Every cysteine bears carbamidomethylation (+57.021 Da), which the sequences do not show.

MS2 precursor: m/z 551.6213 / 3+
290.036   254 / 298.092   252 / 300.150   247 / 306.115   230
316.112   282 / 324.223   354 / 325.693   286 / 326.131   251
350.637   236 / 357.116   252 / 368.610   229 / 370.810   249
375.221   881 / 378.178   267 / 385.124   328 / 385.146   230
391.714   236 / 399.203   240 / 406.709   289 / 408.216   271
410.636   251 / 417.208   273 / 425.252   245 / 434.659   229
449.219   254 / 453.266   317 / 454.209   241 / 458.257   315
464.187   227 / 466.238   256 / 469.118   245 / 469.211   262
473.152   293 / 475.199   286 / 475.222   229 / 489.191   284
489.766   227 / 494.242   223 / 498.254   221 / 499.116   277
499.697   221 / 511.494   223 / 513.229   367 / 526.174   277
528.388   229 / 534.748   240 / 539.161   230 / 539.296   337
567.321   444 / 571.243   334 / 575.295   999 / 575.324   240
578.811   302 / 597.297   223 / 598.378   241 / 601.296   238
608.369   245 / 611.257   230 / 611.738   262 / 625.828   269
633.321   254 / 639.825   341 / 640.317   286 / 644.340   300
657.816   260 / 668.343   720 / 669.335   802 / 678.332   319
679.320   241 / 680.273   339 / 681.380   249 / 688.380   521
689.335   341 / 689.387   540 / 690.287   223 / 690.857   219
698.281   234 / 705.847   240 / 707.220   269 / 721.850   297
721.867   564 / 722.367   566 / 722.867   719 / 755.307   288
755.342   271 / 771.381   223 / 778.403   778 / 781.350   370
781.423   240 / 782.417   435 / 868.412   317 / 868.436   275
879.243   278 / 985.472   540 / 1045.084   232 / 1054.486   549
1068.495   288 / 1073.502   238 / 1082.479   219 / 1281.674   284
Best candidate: PLLEKSHCIAEVEK
Conf.: 99%
Modified residues: only the fixed ones; Elemental formula: C72H121N19O23S; Calculated mass: 1651.8603 Da; Precursor error: -11.0 ppm; Matched intensity: 23%; Cleavages seen: 8 of 13; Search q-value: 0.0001; Measured neutral mass: 1651.842 Da
Peak assignments: 375.221 y3, 575.295 y5, 688.380 y6, 985.472 y8, 721.867 y12^2, 778.403 y13^2, 324.223 b3, 453.266 b4, 639.825 b11^2, 1054.486 y9-18, 325.693 b6-18^2, 722.367 y12^2 13C, 722.867 y12^2 13C2

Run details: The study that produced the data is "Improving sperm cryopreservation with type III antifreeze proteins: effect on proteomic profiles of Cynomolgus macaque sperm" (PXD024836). Sample conditions: organism: Macaca fascicularis; material: sperm. The proteins underwent trypsin digestion. Acquired on timsTOF Pro.